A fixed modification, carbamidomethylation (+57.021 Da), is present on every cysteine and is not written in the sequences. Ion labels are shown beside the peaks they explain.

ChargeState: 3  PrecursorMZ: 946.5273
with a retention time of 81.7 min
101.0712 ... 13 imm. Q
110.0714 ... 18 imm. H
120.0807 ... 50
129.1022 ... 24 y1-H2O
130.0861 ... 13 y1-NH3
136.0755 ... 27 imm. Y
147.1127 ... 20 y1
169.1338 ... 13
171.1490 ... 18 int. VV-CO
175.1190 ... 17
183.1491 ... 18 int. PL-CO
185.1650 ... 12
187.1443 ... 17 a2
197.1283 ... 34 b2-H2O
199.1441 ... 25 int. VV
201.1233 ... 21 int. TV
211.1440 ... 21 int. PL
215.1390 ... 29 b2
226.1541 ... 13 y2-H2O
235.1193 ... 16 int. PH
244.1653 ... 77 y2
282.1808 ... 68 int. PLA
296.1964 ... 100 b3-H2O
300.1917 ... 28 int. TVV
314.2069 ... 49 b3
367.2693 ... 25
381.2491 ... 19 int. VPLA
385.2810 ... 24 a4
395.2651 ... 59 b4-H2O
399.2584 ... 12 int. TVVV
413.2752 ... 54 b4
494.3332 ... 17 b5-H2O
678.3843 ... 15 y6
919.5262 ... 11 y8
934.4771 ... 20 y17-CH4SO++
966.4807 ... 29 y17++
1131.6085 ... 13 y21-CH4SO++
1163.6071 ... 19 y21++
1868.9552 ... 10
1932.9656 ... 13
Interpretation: LTVVVPLAIPHM[+15.9949]TSENTVLQGYTIPK
Reliability: probable
Close rivals: -
PTMs: oxidation on M12 | Molecular formula: C129H213N31O38S | Monoisotopic mass: 2836.5409 Da | Share of listed intensity explained: 87% | Cleavages seen: 9 of 25 | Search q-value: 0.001 | Protein match: Cytochrome P450 2U1 (CYP2U1, Q7Z449) | Protein positions: 413-438 | Protein's organism: Homo sapiens

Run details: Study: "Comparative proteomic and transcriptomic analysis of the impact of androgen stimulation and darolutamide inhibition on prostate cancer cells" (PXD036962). The sample was taken from Homo sapiens. Sample conditions: strain: VCaP; material: prostate cancer cell line. Protein cleavage by trypsin. Fragmentation: HCD; instrument: Q Exactive Plus.